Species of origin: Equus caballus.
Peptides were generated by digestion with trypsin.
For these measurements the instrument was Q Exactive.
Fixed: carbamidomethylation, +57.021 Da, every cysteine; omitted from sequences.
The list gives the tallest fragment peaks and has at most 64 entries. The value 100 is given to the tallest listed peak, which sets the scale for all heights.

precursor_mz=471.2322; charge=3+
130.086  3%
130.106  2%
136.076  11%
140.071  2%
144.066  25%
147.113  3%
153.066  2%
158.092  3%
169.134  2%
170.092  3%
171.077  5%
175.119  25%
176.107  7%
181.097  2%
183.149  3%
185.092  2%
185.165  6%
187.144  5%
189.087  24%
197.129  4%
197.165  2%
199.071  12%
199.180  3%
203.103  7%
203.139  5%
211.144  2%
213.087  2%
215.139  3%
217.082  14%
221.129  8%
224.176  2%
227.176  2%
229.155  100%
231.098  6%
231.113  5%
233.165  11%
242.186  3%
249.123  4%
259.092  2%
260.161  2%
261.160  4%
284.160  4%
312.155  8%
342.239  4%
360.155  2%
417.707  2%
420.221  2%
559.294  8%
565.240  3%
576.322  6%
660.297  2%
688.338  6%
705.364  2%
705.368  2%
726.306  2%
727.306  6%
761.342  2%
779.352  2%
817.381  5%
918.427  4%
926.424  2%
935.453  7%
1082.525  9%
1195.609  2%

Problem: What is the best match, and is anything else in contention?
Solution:
  DTLFTEESGTRR | 99%

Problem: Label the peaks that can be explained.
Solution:
175.119: y1
189.087: a2
217.082: b2
199.071: b2-H2O
1082.525: y9
312.155: b3-H2O
559.294: y5-NH3
935.453: y8
576.322: y5
688.338: y6-NH3
817.381: y7-NH3
918.427: y8-NH3
158.092: y1-NH3
705.364: y6
1195.609: y10
417.707: y7²⁺